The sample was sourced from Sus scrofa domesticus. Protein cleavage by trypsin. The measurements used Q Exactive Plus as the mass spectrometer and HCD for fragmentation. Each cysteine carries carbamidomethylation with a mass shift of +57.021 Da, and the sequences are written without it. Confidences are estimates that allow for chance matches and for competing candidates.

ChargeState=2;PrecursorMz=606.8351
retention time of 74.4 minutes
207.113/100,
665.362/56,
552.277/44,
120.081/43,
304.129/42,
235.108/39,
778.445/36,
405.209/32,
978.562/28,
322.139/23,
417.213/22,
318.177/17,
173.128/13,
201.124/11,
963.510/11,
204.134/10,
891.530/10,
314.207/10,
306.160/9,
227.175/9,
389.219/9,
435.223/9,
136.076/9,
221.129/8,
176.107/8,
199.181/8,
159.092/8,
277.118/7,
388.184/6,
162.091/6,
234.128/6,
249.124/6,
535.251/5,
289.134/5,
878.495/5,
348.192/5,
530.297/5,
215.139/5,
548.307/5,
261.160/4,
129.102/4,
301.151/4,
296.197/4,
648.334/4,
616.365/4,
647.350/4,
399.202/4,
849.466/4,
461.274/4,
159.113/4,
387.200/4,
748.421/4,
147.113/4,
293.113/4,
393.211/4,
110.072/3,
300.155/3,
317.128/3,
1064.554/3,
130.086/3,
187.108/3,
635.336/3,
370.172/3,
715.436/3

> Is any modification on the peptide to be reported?
No modification to report.

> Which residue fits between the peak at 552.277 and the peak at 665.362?
It works out to 113.085, which fits leucine or isoleucine (L/I) (residue mass 113.084).

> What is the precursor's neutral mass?
M = (m/z − 1.00728) × 2 = 1211.656 Da.

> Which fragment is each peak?
y1 +K (147.11) | y2 +G (204.13) | y3 +N (318.18) | y4 +S (405.21) | y5 +F (552.28) | y6 +I (665.36) | y7 +I (778.45) | y8 +L (891.53) | y9 +S (978.56) | b2 +SF (235.11) | b3 +S (322.14) | b4 +L (435.22) | b5 +I (548.31) | y1-H2O (129.10) | y1-NH3 (130.09) | y2-NH3 (187.11) | y3-NH3 (301.15) | y4-H2O (387.20) | y4-NH3 (388.18) | y5-NH3 (535.25) | y6-H2O (647.35) | y6-NH3 (648.33) | b3-H2O (304.13) | b4-H2O (417.21) | b5-H2O (530.30) | a2 (207.11) | internal SL-CO (173.13) | internal LI-CO (199.18) | internal SL (201.12) | internal LI (227.18) | internal IF (261.16) | internal SLI-H2O (296.20) | internal SLI (314.21) | internal FSL (348.19) | internal FSLI (461.27) | F immonium (120.08)

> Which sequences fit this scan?
SFSLIIFSNGK
Match probability: 0.99

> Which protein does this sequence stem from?
Palmitoyl thioesterase CPT1C (A0A480JSZ4), residues 460 to 470; it is shared, with other genes numbering 8.

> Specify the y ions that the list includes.
y1, y2, y3, y4, y5, y6, y7, y8 and y9.

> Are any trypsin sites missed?
None.

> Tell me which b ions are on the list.
b2, b3, b4 and b5.